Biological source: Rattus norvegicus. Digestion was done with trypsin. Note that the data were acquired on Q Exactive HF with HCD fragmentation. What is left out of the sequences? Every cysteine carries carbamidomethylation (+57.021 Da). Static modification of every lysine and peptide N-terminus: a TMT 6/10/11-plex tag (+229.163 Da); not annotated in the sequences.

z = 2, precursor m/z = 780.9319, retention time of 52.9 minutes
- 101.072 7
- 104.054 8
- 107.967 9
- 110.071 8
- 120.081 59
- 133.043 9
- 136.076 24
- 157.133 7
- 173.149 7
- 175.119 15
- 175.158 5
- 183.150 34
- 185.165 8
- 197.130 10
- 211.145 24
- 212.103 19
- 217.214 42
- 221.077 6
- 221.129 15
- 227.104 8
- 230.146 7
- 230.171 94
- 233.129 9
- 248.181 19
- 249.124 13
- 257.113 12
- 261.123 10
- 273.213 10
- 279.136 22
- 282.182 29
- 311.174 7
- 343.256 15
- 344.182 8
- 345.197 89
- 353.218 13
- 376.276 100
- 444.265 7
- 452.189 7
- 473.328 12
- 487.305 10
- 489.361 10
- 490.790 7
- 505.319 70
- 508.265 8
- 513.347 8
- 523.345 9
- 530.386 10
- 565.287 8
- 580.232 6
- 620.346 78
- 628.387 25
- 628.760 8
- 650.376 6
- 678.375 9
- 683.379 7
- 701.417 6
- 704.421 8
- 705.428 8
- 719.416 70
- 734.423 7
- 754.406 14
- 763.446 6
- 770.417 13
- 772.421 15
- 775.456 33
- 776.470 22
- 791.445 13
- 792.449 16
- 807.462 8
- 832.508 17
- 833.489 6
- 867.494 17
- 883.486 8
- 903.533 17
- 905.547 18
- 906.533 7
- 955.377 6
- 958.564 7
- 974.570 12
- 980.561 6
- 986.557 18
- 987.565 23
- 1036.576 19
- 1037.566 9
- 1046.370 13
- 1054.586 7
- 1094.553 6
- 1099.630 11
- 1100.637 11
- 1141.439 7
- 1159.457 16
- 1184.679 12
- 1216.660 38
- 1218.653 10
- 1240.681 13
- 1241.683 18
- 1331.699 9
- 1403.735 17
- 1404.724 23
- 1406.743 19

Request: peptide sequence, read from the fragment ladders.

The uncharged mass of the precursor at m/z 780.9319 (2+) is 1559.849 Da.

y ions in order from the C-terminus, measured from water plus a proton (19.018):
y1 376.276: +357.258 = K(+229.16)
y2 523.345: +147.069 = F
y3 683.379: +160.034 = C(+57.02)
y4 770.417: +87.038 = S
y5 883.486: +113.069 = L/I
y? 1216.660: +333.174 = an unread stretch
From the final y ion to the full peptide (MH+): 344.20 = maybe D, after taking off the terminal +229.16

b-ion ladder, read starting at the N-terminus, from a single proton (1.007):
b1 345.197: +344.190 = maybe D, after taking off the terminal +229.16
b2 508.265: +163.068 = Y
b3 565.287: +57.022 = G
b4 678.375: +113.088 = L/I
b5 791.445: +113.070 = L/I

Sequence with mass gaps: [gap 344.190]YGLLSCFK. Mass does not tell L from I, so L stands for either.

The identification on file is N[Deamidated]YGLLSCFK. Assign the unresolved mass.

344.190 Da is [TMT6plex]-N[Deamidated], whose residues add up to 344.190.
Peptide mass: 1559.842 Da (calculated).

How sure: 99%
Matched peaks: y1 = 376.276, whole tag = 230.171, b1 = 345.197, immonium F = 120.081, y8 = 1216.660, immonium Y = 136.076, y7-NH3 = 1036.576, precursor-NH3^2 = 772.421, y4 = 770.417, b5 = 791.445, y2 = 523.345, immonium C(cam) = 133.043, b4 = 678.375, y5 = 883.486, b3 = 565.287, b2 = 508.265, y3 = 683.379, a4 = 650.376